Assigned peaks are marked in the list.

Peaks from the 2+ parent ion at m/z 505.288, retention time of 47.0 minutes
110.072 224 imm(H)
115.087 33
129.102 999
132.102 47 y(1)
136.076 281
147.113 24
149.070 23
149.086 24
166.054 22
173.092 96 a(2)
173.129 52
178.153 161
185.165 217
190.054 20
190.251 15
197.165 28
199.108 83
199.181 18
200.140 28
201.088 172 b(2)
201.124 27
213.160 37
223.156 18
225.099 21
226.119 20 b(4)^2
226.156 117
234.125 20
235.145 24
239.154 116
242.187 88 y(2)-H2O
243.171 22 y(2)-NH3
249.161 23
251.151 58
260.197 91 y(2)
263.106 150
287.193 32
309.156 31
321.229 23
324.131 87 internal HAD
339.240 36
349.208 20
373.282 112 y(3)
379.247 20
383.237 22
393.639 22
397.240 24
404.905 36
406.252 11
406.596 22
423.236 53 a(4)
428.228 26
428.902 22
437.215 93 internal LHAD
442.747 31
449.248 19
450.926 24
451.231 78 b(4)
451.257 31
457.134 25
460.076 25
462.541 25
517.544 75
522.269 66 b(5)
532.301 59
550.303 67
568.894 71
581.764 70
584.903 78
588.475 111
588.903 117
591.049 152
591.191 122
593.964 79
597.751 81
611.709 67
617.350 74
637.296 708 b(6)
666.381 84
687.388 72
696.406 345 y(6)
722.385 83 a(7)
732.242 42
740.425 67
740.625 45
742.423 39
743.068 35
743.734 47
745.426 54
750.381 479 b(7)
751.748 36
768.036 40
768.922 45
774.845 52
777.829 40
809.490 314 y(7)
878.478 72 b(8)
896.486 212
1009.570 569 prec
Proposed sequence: AELHADLKI
Confidence: 0.99
Modifications: none
Molecular formula: C45H76N12O14
Calculated monoisotopic mass: 1008.5604 Da
Source protein: Alpha-2-macroglobulin receptor-associated protein (LRPAP1, P30533)
Position in protein: 77-85
Measured neutral mass: 1008.561 Da
Residues whose order the peaks leave open: A1-E2

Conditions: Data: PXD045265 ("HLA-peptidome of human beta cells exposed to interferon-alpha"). The sample was sourced from Homo sapiens. Experimental condition: strain: ECN90 beta-cell line; material: pancreatic beta cells; treatment: interferon-alpha; fraction: even HPLC fractions pool. Undigested sample; no protease applied. MS/MS acquired on Q Exactive HF.